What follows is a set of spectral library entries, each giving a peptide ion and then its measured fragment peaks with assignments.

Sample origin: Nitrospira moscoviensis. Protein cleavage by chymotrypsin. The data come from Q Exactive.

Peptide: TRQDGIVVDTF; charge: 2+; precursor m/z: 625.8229
101.072=0.16 = imm Q;
102.056=0.12;
104.054=0.18;
110.072=0.36;
115.087=0.08;
120.081=0.53 = imm F;
123.081=0.06;
129.067=0.07;
129.093=0.05;
129.103=1.00;
132.103=0.06;
136.076=0.36;
143.118=0.06;
155.082=0.07;
157.134=0.06;
159.092=0.08;
165.055=0.11;
166.053=0.12;
166.086=0.42 = y1;
169.098=0.05;
169.134=0.06;
173.129=0.07;
182.082=0.16;
183.113=0.05;
183.150=0.10;
185.093=0.06;
185.130=0.07;
186.124=0.05;
187.145=0.06;
189.088=0.07;
199.108=0.05;
200.141=0.07;
201.124=0.06;
211.145=0.06;
215.104=0.08;
215.140=0.07;
217.082=0.17;
225.044=0.08;
226.120=0.06;
227.103=0.06;
228.134=0.05;
229.156=0.06;
233.097=0.07;
239.094=0.15;
240.135=0.06;
241.094=0.06;
242.187=0.06;
246.123=0.06;
249.125=0.06 = y2-H2O;
267.135=0.12 = y2;
268.165=0.05;
277.119=0.05;
364.151=0.07 = y3-H2O;
501.242=0.10 = b4;
558.262=0.08 = b5;
643.350=0.08 = a6;
671.349=0.28 = b6;
742.416=0.10 = a7;
770.416=0.22 = b7;
771.410=0.07;
841.478=0.09;
869.469=0.09;
984.517=0.12 = b9;
985.504=0.09
Chance of being right: 0.99

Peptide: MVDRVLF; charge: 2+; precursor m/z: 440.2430
69.071=0.02;
70.066=0.25;
72.023=0.05;
72.082=0.32 = imm V;
74.061=0.11;
84.045=0.05;
84.082=0.21;
86.097=0.92 = imm L/I;
102.056=0.03;
104.054=1.00 = imm M;
110.072=0.23;
111.045=0.02;
112.088=0.03 = imm R-NH3;
115.087=0.03;
120.081=0.54 = imm F;
123.081=0.02;
129.103=0.34;
130.066=0.02;
132.102=0.03;
136.076=0.05;
143.118=0.03;
156.081=0.05;
157.097=0.03;
158.100=0.42;
166.087=0.31 = y1;
183.150=0.02;
185.166=0.03 = int VL-CO;
188.071=0.02;
197.081=0.04;
203.122=0.76 = a2;
207.114=0.05;
213.161=0.03 = int VL;
231.116=0.05 = b2;
242.186=0.03;
251.152=0.03;
251.627=0.03 = b4²⁺;
252.173=0.04;
255.110=0.12;
269.161=0.12;
270.182=0.03;
272.136=0.05 = int DR;
279.172=0.05 = y2;
287.164=0.04;
343.208=0.03;
354.178=0.14;
371.203=0.08 = int VDR;
442.277=0.03;
453.244=0.02;
456.294=0.02;
470.272=0.03 = int VDRV;
480.222=0.03;
484.289=0.03 = int DRVL;
502.243=0.21 = b4;
502.302=0.02;
534.341=0.12 = y4;
573.318=0.08 = a5;
583.358=0.03;
601.306=0.08 = b5;
611.315=0.04;
649.369=0.38 = y5;
686.406=0.05 = a6;
714.394=0.04 = b6;
748.436=0.21 = y6;
758.419=0.03
Chance of being right: 0.99

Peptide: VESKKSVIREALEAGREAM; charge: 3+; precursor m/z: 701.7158
150.058=0.11 = y1;
157.134=0.14;
159.092=0.15;
161.154=0.11;
165.054=0.19;
166.086=0.11;
169.097=0.17;
171.113=0.18;
173.092=0.11;
182.081=0.40;
183.113=0.17;
183.149=0.10;
185.129=0.15;
187.144=0.19;
192.102=0.16;
197.129=0.18;
198.125=0.16;
199.108=0.16;
200.140=0.22;
201.124=0.75 = a2;
215.139=0.20;
216.135=0.66;
226.119=0.18;
228.135=0.11;
229.119=0.51 = b2;
229.155=0.16;
239.115=0.13;
240.134=0.14;
243.134=0.13;
251.150=0.28;
254.152=0.14;
263.140=0.16;
272.161=0.11;
275.993=0.12;
329.185=0.11;
344.146=0.13;
360.015=0.10;
376.119=0.30;
377.122=0.36;
378.025=0.48;
379.212=0.11;
402.179=0.26;
407.206=0.17;
437.203=0.10;
439.702=0.17;
489.234=0.10;
625.681=0.10 = y17³⁺;
634.300=0.26 = y6;
662.692=0.13;
663.365=0.12;
719.458=0.16;
742.394=0.17;
763.345=0.12 = y7;
766.400=0.72 = y14²⁺;
802.472=0.11;
830.448=1.00 = y15²⁺;
876.422=0.20 = y8;
894.495=0.11 = y16²⁺;
938.008=0.65 = y17²⁺;
948.481=0.11;
1002.540=0.11 = y18²⁺;
1003.023=0.14;
1016.577=0.17;
1881.399=0.11
Chance of being right: 0.99

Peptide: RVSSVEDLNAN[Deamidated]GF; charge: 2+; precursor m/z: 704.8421
101.072=0.37;
102.056=0.14 = imm E;
110.072=0.34;
115.087=0.10;
120.081=0.91 = imm F;
123.081=0.09;
127.051=0.11;
129.066=0.08;
129.103=1.00;
130.050=0.19;
132.102=0.18;
136.076=0.34;
141.103=0.08;
143.118=0.09;
145.062=0.20;
147.077=0.17;
156.077=0.09;
157.134=0.11;
159.077=0.11;
159.114=0.07;
165.055=0.09;
166.087=0.68 = y1;
169.098=0.12;
169.134=0.13;
171.113=0.08;
173.056=0.08;
173.129=0.07;
181.098=0.17;
182.082=0.26;
183.149=0.15;
185.129=0.10;
186.087=0.13;
186.124=0.12;
187.108=0.16;
188.072=0.08;
197.130=0.14;
200.103=0.11;
201.124=0.15;
211.145=0.11;
223.108=0.25 = y2;
228.135=0.10;
229.119=0.09;
229.155=0.09;
240.135=0.35;
243.135=0.09;
244.094=0.14 = int AN[Deamidated]G;
253.119=0.08;
258.109=0.10;
258.145=0.22;
273.120=0.21;
320.124=0.10 = y3-H2O;
338.136=0.19 = y3;
387.190=0.11 = b7²⁺;
409.171=0.13 = y4;
501.313=0.08 = a5;
529.311=0.18 = b5;
533.291=0.08;
658.346=0.16 = b6;
773.381=0.84 = b7;
886.464=0.21 = b8;
887.456=0.08;
1000.510=0.27 = b9;
1043.552=0.29 = a10;
1071.549=0.16 = b10
Chance of being right: 0.99